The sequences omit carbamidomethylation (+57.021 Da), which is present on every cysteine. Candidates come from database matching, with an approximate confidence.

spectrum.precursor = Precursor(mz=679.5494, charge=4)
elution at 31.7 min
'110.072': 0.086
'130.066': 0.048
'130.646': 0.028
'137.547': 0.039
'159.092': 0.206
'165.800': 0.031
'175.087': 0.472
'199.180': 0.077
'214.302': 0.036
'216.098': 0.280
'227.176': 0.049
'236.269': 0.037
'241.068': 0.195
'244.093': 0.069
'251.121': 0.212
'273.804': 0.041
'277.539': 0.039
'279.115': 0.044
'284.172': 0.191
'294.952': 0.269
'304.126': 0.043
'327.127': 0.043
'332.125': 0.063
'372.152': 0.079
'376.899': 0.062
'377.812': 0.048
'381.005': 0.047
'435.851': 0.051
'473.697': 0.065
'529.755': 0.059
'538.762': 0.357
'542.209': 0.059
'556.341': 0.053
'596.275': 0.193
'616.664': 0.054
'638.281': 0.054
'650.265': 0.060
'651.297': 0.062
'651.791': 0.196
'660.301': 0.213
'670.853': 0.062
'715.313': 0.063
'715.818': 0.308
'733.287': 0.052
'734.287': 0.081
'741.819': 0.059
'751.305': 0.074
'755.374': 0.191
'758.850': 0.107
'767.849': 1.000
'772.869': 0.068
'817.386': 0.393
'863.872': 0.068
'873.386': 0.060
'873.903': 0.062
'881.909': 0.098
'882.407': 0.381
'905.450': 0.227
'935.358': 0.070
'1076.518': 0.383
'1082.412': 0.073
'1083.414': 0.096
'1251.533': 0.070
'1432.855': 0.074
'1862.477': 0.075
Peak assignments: 110.072 -> imm H | 159.092 -> imm W | 216.098 -> internal-SQ | 244.093 -> internal-NE | 251.121 -> a2 | 279.115 -> b2 | 284.172 -> y2 | 332.125 -> internal-W(ox)E | 372.152 -> internal-NEQ | 529.755 -> y10-H2O 2+ | 538.762 -> y10 2+ | 596.275 -> y11 2+ | 650.265 -> b5 | 651.297 -> y12-H2O 2+ | 651.791 -> y12-NH3 2+ | 660.301 -> y12 2+ | 715.818 -> y13-NH3 2+ | 733.287 -> b6-H2O | 734.287 -> b6-NH3 | 751.305 -> b6 | 755.374 -> y7 | 758.850 -> y14-H2O 2+ | 767.849 -> y14 2+ | 817.386 -> y15 2+ | 873.386 -> y16-NH3 2+ | 881.909 -> y16 2+ | 1076.518 -> y10 | 1082.412 -> b8 | 1083.414 -> b8 isotope
Top candidate: MFNEQTW(ox)EVSQQDPSHGEVGEHK
Confidence: good, 90%
Other possibilities: M(ox)FNEQTWEVSQQDPSHGEVGEHK, speculative, 5%
Formula: C115H167N33O42S; Calculated monoisotopic mass: 2714.1667 Da; Precursor mass error: +0.7 ppm; Bonds covered: 11 of 22; Protein match: Zinc finger and SCAN domain-containing protein 9 (ZSCAN9, O15535); Protein's organism: Homo sapiens; Precursor neutral mass: 2714.168 Da

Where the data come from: The sample was obtained from Homo sapiens. The enzyme used for digestion was trypsin. The peptide ions were fragmented by HCD.